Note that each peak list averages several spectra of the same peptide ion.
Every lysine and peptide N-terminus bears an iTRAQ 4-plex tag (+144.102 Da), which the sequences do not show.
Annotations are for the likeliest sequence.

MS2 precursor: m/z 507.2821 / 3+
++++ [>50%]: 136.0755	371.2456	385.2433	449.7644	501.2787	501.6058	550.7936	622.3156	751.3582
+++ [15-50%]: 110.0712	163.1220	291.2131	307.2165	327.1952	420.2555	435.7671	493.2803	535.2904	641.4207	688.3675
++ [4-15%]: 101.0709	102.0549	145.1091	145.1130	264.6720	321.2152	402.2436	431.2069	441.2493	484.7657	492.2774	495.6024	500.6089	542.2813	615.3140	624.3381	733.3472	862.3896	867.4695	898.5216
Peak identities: {"291.2131": "y1", "420.2555": "y2", "622.3156": "y4", "751.3582": "y5", "264.6720": "b3²⁺", "641.4207": "b4", "321.2152": "b4²⁺", "385.2433": "b5²⁺", "898.5216": "b6", "449.7644": "b6²⁺", "493.2803": "b7²⁺", "550.7936": "b8²⁺", "615.3140": "b9²⁺", "402.2436": "y2-H2O", "733.3472": "y5-H2O", "862.3896": "y6-NH3", "431.2069": "y6-H2O²⁺", "441.2493": "b6-NH3²⁺", "484.7657": "b7-NH3²⁺", "542.2813": "b8-NH3²⁺", "501.2787": "prec-H2O³⁺", "501.6058": "prec-NH3³⁺", "101.0709": "Imm-Q", "102.0549": "Imm-E", "145.1091": "cleaved tag"}
Assignment: RLNLQESDEK
Match probability: 0.99
Calculated monoisotopic mass: 1518.8246 Da

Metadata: The sample was taken from Plasmodium falciparum. Fragmentation type: HCD.